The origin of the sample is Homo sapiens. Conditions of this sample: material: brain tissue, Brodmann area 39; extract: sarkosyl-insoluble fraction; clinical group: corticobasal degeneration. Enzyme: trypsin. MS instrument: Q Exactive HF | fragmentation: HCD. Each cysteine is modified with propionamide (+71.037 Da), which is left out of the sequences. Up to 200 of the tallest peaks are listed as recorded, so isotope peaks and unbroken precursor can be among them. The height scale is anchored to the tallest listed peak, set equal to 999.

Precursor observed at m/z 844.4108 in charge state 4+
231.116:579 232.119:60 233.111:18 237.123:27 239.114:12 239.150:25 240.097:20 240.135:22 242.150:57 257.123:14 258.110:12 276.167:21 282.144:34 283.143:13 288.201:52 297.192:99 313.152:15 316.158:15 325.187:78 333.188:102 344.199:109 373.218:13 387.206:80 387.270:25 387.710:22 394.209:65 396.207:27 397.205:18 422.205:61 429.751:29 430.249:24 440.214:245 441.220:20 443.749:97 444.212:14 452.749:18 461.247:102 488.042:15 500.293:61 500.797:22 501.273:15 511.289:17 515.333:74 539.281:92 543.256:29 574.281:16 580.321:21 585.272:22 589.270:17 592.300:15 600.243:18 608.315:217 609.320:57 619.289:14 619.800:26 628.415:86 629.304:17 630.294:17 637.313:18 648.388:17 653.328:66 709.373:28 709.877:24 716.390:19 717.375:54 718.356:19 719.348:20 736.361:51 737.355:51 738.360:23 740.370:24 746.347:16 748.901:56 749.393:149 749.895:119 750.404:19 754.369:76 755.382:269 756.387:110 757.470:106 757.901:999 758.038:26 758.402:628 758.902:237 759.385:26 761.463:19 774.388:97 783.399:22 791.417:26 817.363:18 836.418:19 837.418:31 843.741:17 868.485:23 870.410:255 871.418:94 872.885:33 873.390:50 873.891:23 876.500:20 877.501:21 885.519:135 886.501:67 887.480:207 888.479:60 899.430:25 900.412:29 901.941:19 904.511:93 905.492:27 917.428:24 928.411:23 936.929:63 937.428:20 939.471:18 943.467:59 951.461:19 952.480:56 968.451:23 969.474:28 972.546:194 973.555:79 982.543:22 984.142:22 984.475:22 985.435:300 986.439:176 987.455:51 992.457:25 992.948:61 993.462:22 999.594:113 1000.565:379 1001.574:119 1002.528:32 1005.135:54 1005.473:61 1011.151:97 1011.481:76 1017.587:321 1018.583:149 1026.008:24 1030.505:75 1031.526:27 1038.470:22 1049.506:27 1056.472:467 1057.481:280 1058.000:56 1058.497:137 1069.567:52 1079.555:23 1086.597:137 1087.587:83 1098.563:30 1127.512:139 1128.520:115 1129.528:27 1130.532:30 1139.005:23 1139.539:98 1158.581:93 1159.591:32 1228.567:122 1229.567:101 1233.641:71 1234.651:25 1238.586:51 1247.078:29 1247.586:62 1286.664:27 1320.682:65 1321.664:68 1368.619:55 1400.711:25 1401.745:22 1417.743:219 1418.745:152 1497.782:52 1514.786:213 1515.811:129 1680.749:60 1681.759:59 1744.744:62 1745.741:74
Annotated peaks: b2+ at 231.116, b2+ M+1 at 232.119, internal AAD at 258.110, y2+ at 276.167, internal PSQ at 313.152, y3-NH3+ at 316.158, internal IPGG at 325.187, y3+ at 333.188, b3+ at 344.199, internal PGGID at 440.214, internal PGGID M+1 at 441.220, y4-NH3+ at 444.212, y4+ at 461.247, internal PGGIDV at 539.281, y5+ at 608.315, y5+ M+1 at 609.320, y6+ at 755.382, y6+ M+1 at 756.387, b8+ at 783.399, y7+ at 870.410, y7+ M+1 at 871.418, y16++ at 872.885, y16++ M+1 at 873.390, y16++ M+2 at 873.891, y17-NH3++ at 928.411, y17++ at 936.929, y17++ M+1 at 937.428, y8+ at 985.435, y8+ M+1 at 986.439, y18-H2O++ at 992.457, y18-NH3++ at 992.948, y28+++ at 1011.151, y28+++ M+1 at 1011.481, y9-H2O+ at 1038.470, y9+ at 1056.472, y9+ M+1 at 1057.481, y19++ at 1058.000, y19++ M+1 at 1058.497, b11-H2O+ at 1079.555, y10+ at 1127.512, y10+ M+1 at 1128.520, y10+ M+2 at 1129.528, y20-H2O++ at 1130.532, y20++ at 1139.539, y11+ at 1228.567, y11+ M+1 at 1229.567, y22++ at 1247.078, y22++ M+1 at 1247.586, y13-CH4SO+ at 1368.619, y16+ at 1744.744, y16+ M+1 at 1745.741
Proposed peptide: MVIPGGIDVNTYLQ[Deamidated]KPSQGM[Oxidation]TAADDFFQGTR
Confidence: unlikely, 35%
Alternative assignments: MVIPGGIDVNTYLQKPSQGM[Oxidation]TAADDFFQGTR picked at isotope +1, unlikely, 30%; MVIPGGIDVN[Deamidated]TYLQKPSQGM[Oxidation]TAADDFFQGTR, unlikely, 20%
Organism: Homo sapiens | Measured neutral mass: 3373.614 Da